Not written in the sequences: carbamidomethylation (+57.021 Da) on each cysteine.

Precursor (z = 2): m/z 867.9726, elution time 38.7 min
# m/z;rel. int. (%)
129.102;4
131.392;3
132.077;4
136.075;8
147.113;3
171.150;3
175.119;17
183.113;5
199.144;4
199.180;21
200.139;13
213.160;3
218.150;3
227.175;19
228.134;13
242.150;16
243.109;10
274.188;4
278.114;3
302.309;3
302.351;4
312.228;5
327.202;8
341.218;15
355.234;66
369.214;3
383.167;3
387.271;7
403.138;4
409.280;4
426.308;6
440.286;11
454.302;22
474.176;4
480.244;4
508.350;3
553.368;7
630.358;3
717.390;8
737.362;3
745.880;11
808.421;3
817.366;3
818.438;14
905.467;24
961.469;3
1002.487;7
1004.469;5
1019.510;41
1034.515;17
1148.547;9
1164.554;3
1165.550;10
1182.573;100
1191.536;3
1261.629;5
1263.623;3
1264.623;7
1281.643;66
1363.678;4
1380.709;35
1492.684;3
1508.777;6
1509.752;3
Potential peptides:
#1 ILQVVYNSTSNELVR, probability 99%
Modified residues: none; Elemental formula: C76H127N21O25; Calculated mass: 1733.9312 Da; Mass error: -0.3 ppm; Neutral mass: 1733.931 Da; Residues the ladder does not order: N11-E12
Interpreted peaks: 136.075 [immonium Y], 171.150 [VV-CO internal], 175.119 [y(1)], 199.144 [VV internal], 199.180 [a(2)], 200.139 [QV-CO internal], 213.160 [LV internal], 227.175 [b(2)], 228.134 [QV internal], 242.150 [LQ internal], 274.188 [y(2)], 278.114 [YN internal], 327.202 [QVV internal], 341.218 [LQV internal], 355.234 [b(3)], 387.271 [y(3)], 426.308 [a(4)], 440.286 [LQVV internal], 454.302 [b(4)], 553.368 [b(5)], 630.358 [y(5)], 717.390 [y(6)], 745.880 [y(13)-H2O^2], 818.438 [y(7)], 905.467 [y(8)], 1002.487 [y(9)-NH3], 1019.510 [y(9)], 1164.554 [y(10)-H2O], 1165.550 [y(10)-NH3], 1182.573 [y(10)], 1263.623 [y(11)-H2O], 1264.623 [y(11)-NH3], 1281.643 [y(11)], 1363.678 [y(12)-NH3], 1380.709 [y(12)], 1508.777 [y(13)]
Probably mixed in: NQCALNPENTIFDAK (2+, m/z 867.91): 147.113 [y(1)], 218.150 [y(2)], 243.109 [b(2)], 403.138 [b(3)], 474.176 [b(4)], 480.244 [y(4)], 808.421 [y(7)], 1034.515 [y(9)]

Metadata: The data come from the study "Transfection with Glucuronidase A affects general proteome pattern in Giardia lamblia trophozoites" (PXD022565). The analysed material came from Giardia duodenalis assemblage B. Sample conditions: strain: WBC6; material: trophozoites; genotype: wild type (untransfected); medium: modified TYI-S-33. Proteins were subjected to digestion with trypsin. For these measurements the instrument was Q Exactive HF and fragmentation was done by HCD.